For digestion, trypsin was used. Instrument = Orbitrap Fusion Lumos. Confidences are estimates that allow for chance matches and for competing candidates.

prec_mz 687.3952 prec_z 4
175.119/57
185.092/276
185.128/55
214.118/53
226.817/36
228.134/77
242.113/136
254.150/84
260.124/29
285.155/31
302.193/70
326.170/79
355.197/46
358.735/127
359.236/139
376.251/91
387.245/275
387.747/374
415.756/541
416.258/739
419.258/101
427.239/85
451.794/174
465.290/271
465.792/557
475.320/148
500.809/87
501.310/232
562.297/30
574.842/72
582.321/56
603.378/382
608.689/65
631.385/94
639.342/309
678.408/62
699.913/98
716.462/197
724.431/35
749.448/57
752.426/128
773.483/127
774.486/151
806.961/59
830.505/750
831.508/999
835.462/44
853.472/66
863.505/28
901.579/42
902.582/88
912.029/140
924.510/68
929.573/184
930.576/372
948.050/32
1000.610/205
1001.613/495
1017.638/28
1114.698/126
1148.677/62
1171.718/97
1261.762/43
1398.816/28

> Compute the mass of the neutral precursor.
In daltons, 2745.552, from (m/z − 1.00728) × 4.

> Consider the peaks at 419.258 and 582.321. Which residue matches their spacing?
The gap is 163.063, which matches tyrosine (Y), residue mass 163.063.

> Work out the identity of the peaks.
175.119 y1; 1017.638 y6; 1148.677 y7; 574.842 y7 2+; 1261.762 y8; 631.385 y8 2+; 1398.816 y9; 699.913 y9 2+; 749.448 y10 2+; 806.961 y11 2+; 863.505 y12 2+; 912.029 y13 2+; 419.258 b1; 582.321 b2; 639.342 b3; 752.426 b4; 853.472 b5; 924.510 b6; 1000.610 y6-NH3; 500.809 y6-NH3 2+; 835.462 b5-H2O; 724.431 a4

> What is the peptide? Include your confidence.
  [+304.2071]-NYGITAPIDVHLMVK[+304.2071]PVDR (prob. 0.99)

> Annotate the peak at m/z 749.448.
The signal at m/z 749.448 corresponds to y10 2+, namely the last 10 residues (VHLMVKPVDR), charge 2+.

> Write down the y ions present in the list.
y1, y6, y7, y8, y9, y10, y11, y12 and y13.

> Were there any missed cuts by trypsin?
Missed sites: 0.

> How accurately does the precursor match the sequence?
+0.7 ppm, based on a calculated m/z of 687.3947.